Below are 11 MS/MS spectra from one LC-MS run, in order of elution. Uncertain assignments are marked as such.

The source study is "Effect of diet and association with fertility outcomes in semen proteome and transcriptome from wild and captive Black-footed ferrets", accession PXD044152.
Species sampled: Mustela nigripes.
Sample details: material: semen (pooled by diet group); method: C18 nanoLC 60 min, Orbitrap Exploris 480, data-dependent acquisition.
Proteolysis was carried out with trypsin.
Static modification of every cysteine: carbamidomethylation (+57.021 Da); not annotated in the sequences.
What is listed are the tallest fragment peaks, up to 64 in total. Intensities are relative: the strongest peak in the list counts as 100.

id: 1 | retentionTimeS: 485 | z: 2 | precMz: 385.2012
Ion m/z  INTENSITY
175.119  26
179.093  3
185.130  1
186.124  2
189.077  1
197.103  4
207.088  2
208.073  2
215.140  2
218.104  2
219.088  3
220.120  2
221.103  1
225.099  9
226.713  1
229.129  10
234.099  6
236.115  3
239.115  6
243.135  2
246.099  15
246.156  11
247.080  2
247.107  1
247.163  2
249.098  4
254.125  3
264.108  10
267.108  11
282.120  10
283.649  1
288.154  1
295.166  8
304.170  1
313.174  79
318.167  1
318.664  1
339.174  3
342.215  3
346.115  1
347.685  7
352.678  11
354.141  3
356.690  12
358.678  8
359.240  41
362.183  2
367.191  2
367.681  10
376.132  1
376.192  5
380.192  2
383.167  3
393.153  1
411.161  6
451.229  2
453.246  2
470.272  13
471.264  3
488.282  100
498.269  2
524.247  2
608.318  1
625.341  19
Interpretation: GSHELAR
Estimated confidence: secure
Modifications: none | Cleavages seen: 6 of 6 | Neutral mass: 768.388 Da | Residues whose order the peaks leave open: none
Fragment annotation: y4 488.282, y5^2 313.174, y3 359.240, y1 175.119, y5 625.341, y4-H2O 470.272, y6^2 356.690, y2 246.156, internal-HE 267.108, b3 282.120, b3-H2O 264.108, y2-NH3 229.129, internal-SH 225.099, y6-H2O^2 347.685, b4 411.161, internal-HE-CO 239.115, prec-H2O^2 376.192, internal-SH-CO 197.103, internal-HE-H2O 249.098, a4 383.167, internal-SHE 354.141, y3-NH3 342.215, a3 254.125, internal-HEL-H2O 362.183, internal-EL-CO 215.140, b5 524.247, internal-HEL 380.192, internal-HELA 451.229, internal-EL 243.135, internal-SH-H2O 207.088, internal-LA 185.130, y5-NH3 608.318, b4-H2O 393.153, y5-H2O^2 304.170

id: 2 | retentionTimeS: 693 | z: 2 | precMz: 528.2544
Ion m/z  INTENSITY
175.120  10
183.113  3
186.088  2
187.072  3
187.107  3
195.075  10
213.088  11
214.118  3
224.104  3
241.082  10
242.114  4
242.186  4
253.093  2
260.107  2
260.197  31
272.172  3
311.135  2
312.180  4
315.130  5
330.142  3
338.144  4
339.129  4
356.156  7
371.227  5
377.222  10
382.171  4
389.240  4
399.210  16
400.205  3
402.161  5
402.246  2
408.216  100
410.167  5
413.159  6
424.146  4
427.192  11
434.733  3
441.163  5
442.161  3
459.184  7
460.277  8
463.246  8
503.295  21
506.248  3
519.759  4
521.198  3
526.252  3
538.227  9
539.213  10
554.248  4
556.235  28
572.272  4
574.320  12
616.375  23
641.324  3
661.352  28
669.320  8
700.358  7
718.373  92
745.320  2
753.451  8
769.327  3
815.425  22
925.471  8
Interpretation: [Gln->pyro-Glu]-QEPGSNAEIK
Estimated confidence: secure
Modifications: cyclisation to pyroglutamate on the N-terminus | Cleavages seen: 7 of 9 | Neutral mass: 1054.494 Da | Residues whose order the peaks leave open: Q1-E2, I9-K10
Fragment annotation: y8^2 408.216, y7 718.373, y2 260.197, internal-PGSNAE 556.235, y6 661.352, y8 815.425, y8-H2O^2 399.210, y5 574.320, a2 213.088, internal-PGSNA 427.192, b2 241.082, y4 460.277, y7-H2O 700.358, internal-PGSN 356.156, y3-H2O 371.227, internal-NAE 315.130, internal-SNAE 402.161, internal-PGS 242.114, y2-H2O 242.186, y3 389.240, internal-GSNA 330.142, internal-PGS-H2O 224.104, internal-NA 186.088

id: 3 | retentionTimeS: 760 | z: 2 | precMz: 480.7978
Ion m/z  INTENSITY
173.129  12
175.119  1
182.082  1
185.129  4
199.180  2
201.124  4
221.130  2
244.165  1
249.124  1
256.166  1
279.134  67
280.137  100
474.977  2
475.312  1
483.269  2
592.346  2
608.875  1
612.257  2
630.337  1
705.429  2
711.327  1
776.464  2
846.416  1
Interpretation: ALALGYKPK
Estimated confidence: probable
Modifications: none | Cleavages seen: 4 of 8 | Neutral mass: 959.581 Da | Residues whose order the peaks leave open: A1-L2, G5-K7, P8-K9
Fragment annotation: b2 185.129, y5 592.346, y7 776.464, y6 705.429, y2 244.165, b3 256.166

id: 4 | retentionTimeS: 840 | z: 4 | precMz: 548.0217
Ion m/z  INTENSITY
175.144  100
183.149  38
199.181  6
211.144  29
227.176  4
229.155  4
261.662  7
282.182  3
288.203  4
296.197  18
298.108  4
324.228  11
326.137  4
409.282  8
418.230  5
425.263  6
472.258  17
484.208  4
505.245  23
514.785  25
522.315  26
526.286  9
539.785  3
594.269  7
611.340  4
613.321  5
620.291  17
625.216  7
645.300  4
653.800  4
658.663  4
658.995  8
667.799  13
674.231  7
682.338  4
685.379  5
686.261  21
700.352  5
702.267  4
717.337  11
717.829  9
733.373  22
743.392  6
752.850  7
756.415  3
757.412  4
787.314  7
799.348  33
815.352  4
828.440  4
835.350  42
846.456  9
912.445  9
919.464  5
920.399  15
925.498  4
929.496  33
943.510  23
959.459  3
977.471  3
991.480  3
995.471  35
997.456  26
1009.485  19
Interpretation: SQHGEHERPEFVAYPHLR
Estimated confidence: probable
Modifications: none | Cleavages seen: 8 of 17 | Neutral mass: 2188.058 Da | Residues whose order the peaks leave open: S1-Q2, H3-E10, L17-R18
Fragment annotation: y4 522.315, b11^2 667.799, b12^2 717.337, y16^3 iso1 658.995, y4^2 261.662, b10^2 594.269, b13^2 752.850, b7-H2O 787.314, y3 425.263, y5 685.379, y16^3 658.663, y2 288.203, y6 756.415

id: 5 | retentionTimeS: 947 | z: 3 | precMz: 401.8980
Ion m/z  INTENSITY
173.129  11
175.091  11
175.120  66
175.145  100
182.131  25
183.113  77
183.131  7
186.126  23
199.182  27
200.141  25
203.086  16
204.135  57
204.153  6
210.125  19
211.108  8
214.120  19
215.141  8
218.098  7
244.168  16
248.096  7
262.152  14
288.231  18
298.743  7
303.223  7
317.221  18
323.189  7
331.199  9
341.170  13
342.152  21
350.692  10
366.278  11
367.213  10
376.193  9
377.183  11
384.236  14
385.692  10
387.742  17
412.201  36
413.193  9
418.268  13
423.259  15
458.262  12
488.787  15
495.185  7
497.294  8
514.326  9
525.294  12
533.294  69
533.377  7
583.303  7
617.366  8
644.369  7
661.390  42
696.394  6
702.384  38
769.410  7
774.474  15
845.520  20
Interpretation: QVMALKDTIGK
Estimated confidence: secure
Modifications: none | Cleavages seen: 8 of 10 | Neutral mass: 1202.672 Da | Residues whose order the peaks leave open: Q1-V2, G10-K11
Fragment annotation: y5 533.294, y2 204.135, y6 661.390, b4-H2O 412.201, a2 200.141, y2-H2O 186.126, b3-NH3 342.152, y8 845.520, b2-H2O 210.125, y3 317.221, y7^2 387.742, y8^2 423.259, y7 774.474, y9^2 488.787, b3-H2O 341.170, y4 418.268, b5-H2O 525.294, internal-LKDT 458.262, b4-NH3 413.193, y6^2 331.199, b2-NH3 211.108, y6-NH3 644.369

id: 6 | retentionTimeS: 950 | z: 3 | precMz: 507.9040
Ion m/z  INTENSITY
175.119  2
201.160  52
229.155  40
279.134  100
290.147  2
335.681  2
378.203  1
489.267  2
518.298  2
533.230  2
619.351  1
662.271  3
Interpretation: YDKGPWLEQDDR
Estimated confidence: probable
Modifications: none | Cleavages seen: 4 of 11 | Neutral mass: 1520.690 Da | Residues whose order the peaks leave open: Y1-L7, Q9-D10
Fragment annotation: y5 662.271, y2 290.147, y1 175.119, y4 533.230

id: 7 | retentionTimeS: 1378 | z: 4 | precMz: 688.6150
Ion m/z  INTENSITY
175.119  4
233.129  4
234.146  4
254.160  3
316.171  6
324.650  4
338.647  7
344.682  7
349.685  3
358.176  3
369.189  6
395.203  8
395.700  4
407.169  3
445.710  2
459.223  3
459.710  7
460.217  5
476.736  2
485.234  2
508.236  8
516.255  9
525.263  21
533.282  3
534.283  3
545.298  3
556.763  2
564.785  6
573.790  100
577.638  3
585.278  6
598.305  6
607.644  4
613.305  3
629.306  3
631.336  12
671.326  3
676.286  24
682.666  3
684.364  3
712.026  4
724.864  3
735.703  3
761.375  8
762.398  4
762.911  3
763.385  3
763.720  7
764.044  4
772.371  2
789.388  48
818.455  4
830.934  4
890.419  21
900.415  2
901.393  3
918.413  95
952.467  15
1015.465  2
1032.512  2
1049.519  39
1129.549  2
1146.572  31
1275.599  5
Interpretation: [Gln->pyro-Glu]-QGTHITVVAHSRPVGHCLEAATVLSK
Estimated confidence: probable
Modifications: cyclisation to pyroglutamate on the N-terminus | Cleavages seen: 9 of 25 | Neutral mass: 2750.431 Da | Residues whose order the peaks leave open: Q1-H4, I5-P13, V14-G15, E19-A20, T22-L24, S25-K26
Fragment annotation: b15^2 762.398, y8 818.455, b16^2 830.934, y2 234.146, b17^3 607.644, b20^3 712.026, b4 407.169, b13^2 684.364, b21^3 735.703

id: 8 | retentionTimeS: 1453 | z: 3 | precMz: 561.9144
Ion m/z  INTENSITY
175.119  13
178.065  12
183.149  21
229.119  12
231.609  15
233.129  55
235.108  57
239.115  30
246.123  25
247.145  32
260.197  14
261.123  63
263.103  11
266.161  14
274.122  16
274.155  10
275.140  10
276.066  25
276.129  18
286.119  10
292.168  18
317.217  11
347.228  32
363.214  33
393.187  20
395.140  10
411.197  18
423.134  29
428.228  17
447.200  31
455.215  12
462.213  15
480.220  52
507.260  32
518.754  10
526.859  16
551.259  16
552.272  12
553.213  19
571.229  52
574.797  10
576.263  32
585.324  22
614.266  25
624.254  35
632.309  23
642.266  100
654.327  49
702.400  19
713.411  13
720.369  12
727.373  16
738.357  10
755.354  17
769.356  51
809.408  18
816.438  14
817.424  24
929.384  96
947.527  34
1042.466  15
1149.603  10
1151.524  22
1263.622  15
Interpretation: HTATCALCDFCSLK
Estimated confidence: secure
Modifications: only the fixed ones | Cleavages seen: 10 of 13 | Neutral mass: 1682.721 Da | Residues whose order the peaks leave open: H1-T2, A3-T4, L13-K14
Fragment annotation: b6 642.266, y7 929.384, b5 571.229, y6 769.356, y5 654.327, b6-H2O 624.254, y4 507.260, y3 347.228, b2 239.115, internal-CDF 423.134, b4-H2O 393.187, b5-H2O 553.213, b4 411.197, b7 755.354, y8 1042.466, y2 260.197, b5^2 286.119, internal-FCS 395.140

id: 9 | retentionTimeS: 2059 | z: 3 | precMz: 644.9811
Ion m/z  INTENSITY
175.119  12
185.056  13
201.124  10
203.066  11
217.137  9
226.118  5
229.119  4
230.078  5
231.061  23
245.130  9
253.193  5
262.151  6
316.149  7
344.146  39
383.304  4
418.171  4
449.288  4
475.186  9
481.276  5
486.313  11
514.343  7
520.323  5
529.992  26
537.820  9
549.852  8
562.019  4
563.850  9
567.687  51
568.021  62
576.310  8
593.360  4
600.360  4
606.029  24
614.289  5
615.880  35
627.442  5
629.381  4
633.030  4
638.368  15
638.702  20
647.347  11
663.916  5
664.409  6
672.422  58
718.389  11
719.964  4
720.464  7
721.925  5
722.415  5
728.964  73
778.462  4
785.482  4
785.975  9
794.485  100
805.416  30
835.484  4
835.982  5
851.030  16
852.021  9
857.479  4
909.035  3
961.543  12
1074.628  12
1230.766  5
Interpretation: HVVIACEGDPQLPVHFD
Estimated confidence: uncertain
Neutral mass: 1931.921 Da
Fragment annotation: y5 614.289, b5 520.323, y3 418.171, b4 449.288

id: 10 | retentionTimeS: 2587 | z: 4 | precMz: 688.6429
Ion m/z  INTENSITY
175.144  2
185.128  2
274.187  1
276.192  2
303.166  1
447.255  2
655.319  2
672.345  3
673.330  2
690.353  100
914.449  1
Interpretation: ALLSSLSGPVLLHAPVVAITQGTHDVR
Estimated confidence: uncertain
Neutral mass: 2750.542 Da
Fragment annotation: b2 185.128, y2 274.187

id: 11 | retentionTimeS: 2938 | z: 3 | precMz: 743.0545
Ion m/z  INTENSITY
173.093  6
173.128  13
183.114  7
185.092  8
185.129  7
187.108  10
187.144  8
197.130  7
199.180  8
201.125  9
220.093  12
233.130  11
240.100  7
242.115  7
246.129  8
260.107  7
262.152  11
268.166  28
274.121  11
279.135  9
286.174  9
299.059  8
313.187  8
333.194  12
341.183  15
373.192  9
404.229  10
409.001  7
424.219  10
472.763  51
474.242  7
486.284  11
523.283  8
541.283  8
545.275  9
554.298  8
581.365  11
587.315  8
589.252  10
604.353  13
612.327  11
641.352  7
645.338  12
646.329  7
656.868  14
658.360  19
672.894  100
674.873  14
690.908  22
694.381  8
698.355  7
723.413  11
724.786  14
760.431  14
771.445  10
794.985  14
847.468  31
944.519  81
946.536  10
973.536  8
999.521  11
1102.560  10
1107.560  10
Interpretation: ATLVCLISDFYPSGVTVAWK
Estimated confidence: secure
Modifications: only the fixed ones | Cleavages seen: 12 of 19 | Neutral mass: 2226.142 Da | Residues whose order the peaks leave open: A1-T2, V4-C5, S8-F10, G14-V15, T16-V17, W19-K20
Fragment annotation: y9 944.519, y9^2 472.763, y8 847.468, b3-H2O 268.166, b6 658.360, internal-PSGV 341.183, y7 760.431, y5 604.353, y2 333.194, b10-H2O 1102.560, b7 771.445, y3 404.229, internal-LVC 373.192, b3 286.174, b5 545.275, y10^2 554.298, y5-NH3 587.315, internal-TLVC 474.242, internal-PSG 242.115, b2 173.093